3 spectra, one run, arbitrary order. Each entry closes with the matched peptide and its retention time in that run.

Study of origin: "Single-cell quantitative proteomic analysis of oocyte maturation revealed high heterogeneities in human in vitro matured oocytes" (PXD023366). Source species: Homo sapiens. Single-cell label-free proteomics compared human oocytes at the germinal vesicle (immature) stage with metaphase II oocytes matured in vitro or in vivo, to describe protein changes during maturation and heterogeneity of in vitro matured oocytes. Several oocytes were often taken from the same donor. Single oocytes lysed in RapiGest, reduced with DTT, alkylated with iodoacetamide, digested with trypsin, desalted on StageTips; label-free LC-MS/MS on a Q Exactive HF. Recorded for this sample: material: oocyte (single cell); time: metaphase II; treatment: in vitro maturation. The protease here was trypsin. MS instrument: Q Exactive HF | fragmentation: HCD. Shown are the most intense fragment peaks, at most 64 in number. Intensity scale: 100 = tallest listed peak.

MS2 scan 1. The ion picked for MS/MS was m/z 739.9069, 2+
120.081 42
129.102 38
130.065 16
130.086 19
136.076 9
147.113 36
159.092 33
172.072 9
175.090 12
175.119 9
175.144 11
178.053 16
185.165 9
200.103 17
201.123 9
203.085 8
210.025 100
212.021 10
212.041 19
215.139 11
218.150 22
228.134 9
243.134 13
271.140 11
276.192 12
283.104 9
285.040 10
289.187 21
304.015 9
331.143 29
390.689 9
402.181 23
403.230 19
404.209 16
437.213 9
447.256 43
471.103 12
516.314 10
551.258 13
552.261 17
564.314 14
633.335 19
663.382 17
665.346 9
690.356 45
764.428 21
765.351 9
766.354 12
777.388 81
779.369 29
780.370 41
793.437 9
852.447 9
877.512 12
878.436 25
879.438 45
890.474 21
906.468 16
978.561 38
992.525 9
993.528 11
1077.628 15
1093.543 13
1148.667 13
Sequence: MAQAVTLTVAQAFK
Confidence: 98%
Peak assignments: 120.081 (imm F); 129.102 (y1-H2O); 130.086 (y1-NH3); 147.113 (y1); 175.090 (a2); 203.085 (b2); 271.140 (int. AQA); 331.143 (b3); 402.181 (b4); 564.314 (y5); 663.382 (y6); 764.428 (y7); 877.512 (y8); 978.561 (y9); 1077.628 (y10); 1148.667 (y11)
Elution time: 50.0 minutes

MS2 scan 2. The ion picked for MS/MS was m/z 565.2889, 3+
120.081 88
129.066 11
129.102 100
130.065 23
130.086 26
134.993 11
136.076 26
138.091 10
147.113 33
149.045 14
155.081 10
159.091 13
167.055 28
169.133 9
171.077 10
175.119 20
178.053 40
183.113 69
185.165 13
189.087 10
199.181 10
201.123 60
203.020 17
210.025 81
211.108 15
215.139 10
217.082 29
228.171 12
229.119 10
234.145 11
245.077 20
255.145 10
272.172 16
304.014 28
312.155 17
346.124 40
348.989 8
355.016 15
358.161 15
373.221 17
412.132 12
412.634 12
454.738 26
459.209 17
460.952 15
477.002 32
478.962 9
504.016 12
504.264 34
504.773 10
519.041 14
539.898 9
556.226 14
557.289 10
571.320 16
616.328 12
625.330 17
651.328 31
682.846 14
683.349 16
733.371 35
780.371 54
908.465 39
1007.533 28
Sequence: EVTDEIVKEFMTPR
Confidence: 99%
Peak assignments: 120.081 (imm F); 175.119 (y1); 201.123 (a2); 211.108 (b2-H2O); 229.119 (b2); 255.145 (y2-NH3); 272.172 (y2); 312.155 (b3-H2O); 346.124 (int. TDE); 358.161 (int. DEI); 373.221 (y3); 454.738 (y7^2); 459.209 (int. TDEI); 504.264 (y4); 556.226 (b5-H2O); 616.328 (y10-H2O^2); 625.330 (y10^2); 651.328 (y5); 682.846 (y11^2); 683.349 (y11^2+i); 733.371 (y12^2); 780.371 (y6); 908.465 (y7); 1007.533 (y8)
Elution time: 59.5 minutes

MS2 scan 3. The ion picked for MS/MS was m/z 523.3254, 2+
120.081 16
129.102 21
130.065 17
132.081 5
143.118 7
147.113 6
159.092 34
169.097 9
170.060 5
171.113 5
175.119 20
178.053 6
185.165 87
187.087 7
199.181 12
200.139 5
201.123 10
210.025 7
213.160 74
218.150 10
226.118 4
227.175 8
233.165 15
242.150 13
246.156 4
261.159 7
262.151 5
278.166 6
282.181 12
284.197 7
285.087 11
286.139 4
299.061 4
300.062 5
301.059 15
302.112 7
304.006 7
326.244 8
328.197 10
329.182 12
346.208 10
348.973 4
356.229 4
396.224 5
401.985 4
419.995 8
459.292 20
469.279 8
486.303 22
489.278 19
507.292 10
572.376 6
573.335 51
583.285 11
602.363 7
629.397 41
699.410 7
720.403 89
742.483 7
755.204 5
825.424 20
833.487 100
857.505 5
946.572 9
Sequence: VLLFSPTLR
Confidence: 99%
Peak assignments: 120.081 (imm F); 175.119 (y1); 185.165 (a2); 199.181 (int. LL-CO); 213.160 (b2); 227.175 (int. LL); 233.165 (int. LF-CO); 261.159 (int. LF); 278.166 (y5-H2O^2); 286.139 (int. SPT); 326.244 (b3); 469.279 (y4-NH3); 486.303 (y4); 573.335 (y5); 720.403 (y6); 833.487 (y7); 946.572 (y8)
Elution time: 50.2 minutes